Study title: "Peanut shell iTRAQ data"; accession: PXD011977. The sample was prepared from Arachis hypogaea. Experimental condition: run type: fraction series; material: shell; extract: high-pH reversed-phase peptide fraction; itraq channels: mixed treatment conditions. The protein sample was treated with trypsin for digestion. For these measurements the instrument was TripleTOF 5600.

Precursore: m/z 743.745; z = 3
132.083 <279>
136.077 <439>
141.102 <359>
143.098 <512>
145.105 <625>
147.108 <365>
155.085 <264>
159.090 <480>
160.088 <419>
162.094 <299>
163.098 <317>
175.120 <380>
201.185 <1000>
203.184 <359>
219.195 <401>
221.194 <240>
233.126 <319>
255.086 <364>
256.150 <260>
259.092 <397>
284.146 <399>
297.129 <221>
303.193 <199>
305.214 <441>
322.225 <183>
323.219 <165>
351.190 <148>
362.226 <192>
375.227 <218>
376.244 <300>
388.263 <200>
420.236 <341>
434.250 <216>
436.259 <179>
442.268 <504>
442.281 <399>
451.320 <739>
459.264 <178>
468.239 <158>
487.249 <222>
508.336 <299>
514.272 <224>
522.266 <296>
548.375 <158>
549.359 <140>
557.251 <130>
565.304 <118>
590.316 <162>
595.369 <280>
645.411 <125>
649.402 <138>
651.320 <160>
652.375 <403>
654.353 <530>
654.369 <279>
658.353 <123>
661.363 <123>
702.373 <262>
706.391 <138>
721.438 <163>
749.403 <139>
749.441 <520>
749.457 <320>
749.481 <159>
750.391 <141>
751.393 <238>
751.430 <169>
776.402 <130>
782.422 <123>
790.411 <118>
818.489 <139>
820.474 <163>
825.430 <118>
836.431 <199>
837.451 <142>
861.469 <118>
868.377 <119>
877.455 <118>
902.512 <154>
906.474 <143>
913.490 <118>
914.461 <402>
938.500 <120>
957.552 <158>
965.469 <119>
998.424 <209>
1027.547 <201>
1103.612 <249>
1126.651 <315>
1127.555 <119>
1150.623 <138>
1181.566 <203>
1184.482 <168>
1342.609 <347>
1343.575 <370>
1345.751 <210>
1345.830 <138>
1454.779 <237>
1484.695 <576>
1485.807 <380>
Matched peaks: 136.08 -> immonium Y | 159.09 -> immonium W | 375.23 -> y5++ | 442.27 -> b1+ | 451.32 -> y1+ | 514.27 -> b6++ | 595.37 -> y3+ | 654.35 -> b3+ | 749.44 -> y5+ | 751.39 -> b4+ | 820.47 -> y6+ | 837.45 -> b13-H2O++ | 914.46 -> b5+ | 1027.55 -> b6+ | 1103.61 -> y8+
What it could be:
1. (itraq8)-HPDPYIVPWAPGGSK(itraq8) | 99%
Elemental formula: C91[13C]14H157N25[15N]2O26
Calculated monoisotopic mass: 2228.2203 Da
Bonds covered: 10 of 14
Neutral mass: 2228.213 Da
Order not fixed by the main ion series: P2-D3, P8-W9, P11-G12, G13-S14